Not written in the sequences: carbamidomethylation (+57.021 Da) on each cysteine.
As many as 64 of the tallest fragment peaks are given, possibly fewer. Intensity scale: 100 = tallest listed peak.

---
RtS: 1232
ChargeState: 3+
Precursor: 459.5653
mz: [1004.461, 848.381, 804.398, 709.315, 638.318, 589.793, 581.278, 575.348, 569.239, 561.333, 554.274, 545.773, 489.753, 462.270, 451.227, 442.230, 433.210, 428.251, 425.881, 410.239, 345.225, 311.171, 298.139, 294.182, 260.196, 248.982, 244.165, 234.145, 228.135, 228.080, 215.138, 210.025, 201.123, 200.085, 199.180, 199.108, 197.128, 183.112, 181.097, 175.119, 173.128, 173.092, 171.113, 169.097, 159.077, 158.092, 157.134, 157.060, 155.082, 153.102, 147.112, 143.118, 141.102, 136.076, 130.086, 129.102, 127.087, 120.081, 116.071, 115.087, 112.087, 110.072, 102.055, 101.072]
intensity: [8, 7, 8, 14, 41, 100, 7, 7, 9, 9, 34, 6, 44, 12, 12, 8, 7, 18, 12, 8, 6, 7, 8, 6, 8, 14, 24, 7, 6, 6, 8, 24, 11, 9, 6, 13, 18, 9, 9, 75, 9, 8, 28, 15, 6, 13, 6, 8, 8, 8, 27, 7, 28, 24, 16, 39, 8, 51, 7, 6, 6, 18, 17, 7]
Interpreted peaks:
imm. E: 102.055
imm. R-NH3: 112.087
imm. F: 120.081
internal-PA-CO: 141.102
y1-NH3: 158.092
internal-PA: 169.097
a2: 171.113
y1: 175.119
b2-H2O: 181.097
b2: 199.108
internal-PAE: 298.139
y10+++: 425.881
y6++: 433.210
y3: 451.227
y7++: 489.753
y8++: 554.274
y9-NH3++: 581.278
y9++: 589.793
y10++: 638.318
y5: 709.315
y6-NH3: 848.381
Best candidate: TPAEIREEFER (0.99)
Error: +0.6 ppm
Explained intensity: 53%
Bond coverage: 8 of 10
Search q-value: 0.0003
Source protein: DnaJ homolog subfamily C member 11 (DNAJC11, Q9NVH1)
Protein positions: 99-109
Organism: Homo sapiens
Measured neutral mass: 1375.674 Da

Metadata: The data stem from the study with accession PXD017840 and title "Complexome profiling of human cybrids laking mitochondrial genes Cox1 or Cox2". Organism(s): Homo sapiens. Recorded for this sample: run type: fraction series; strain: 143B osteosarcoma-derived cybrid; genotype: lacking mitochondrial MT-CO2 (Cox2); extract: blue-native gel slice, in-gel tryptic digest; fraction: 31. The digesting enzyme was trypsin. Instrument: Q Exactive, HCD.